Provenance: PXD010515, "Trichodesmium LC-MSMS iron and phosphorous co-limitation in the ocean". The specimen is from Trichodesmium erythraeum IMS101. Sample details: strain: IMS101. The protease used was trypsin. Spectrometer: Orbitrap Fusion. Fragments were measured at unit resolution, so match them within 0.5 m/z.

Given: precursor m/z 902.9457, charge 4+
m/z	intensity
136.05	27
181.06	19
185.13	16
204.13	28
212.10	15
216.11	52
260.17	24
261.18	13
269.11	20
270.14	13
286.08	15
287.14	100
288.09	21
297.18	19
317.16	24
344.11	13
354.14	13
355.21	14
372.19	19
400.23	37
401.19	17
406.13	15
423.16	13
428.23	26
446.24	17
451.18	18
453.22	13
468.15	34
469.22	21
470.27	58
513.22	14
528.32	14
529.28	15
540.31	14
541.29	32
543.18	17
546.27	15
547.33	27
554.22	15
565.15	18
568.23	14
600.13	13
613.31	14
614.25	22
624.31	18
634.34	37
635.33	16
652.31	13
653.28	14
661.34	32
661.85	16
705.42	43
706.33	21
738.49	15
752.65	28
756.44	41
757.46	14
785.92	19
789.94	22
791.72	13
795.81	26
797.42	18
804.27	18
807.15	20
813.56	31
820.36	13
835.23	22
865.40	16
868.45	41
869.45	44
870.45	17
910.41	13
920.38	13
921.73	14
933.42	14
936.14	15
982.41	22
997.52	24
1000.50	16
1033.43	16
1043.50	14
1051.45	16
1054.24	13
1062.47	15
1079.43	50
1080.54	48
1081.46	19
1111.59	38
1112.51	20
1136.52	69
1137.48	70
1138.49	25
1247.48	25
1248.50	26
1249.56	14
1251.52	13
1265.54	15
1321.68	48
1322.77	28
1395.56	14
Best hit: SQALIDGAATAVYNKFPYTTTMQGPNYASTEIGK (confidence 99%)
Modifications: none
Calculated mass: 3607.7505 Da
Mass error: +0.9 ppm
Intensity explained: 37%
Cleavages seen: 17 of 33
Source protein: Phycocyanin, alpha subunit (Tery_5048, Q10UW8)
Position in protein: 48-81
Organism: Trichodesmium erythraeum
Precursor neutral mass: 3607.754 Da
Ions assigned:
| m/z | ion |
|---|---|
| 136.05 | immonium Y |
| 204.13 | y2 |
| 216.11 | b2 |
| 269.11 | b3-H2O |
| 287.14 | b3 |
| 317.16 | y3 |
| 372.19 | a4 |
| 400.23 | b4 |
| 428.23 | y4-H2O |
| 446.24 | y4 |
| 513.22 | b5 |
| 529.28 | y5-H2O |
| 540.31 | y10++ |
| 547.33 | y5 |
| 634.34 | y6 |
| 635.33 | y6 isotope |
| 705.42 | y7 |
| 706.33 | y7 isotope |
| 752.65 | b15++ |
| 756.44 | b8 |
| 757.46 | b8 isotope |
| 868.45 | y8 |
| 982.41 | y9 |
| 997.52 | b19-H2O++ |
| 1062.47 | y10-NH3 |
| 1079.43 | y10 |
| 1136.52 | y11 |
| 1265.54 | b24++ |
| 1395.56 | y13 |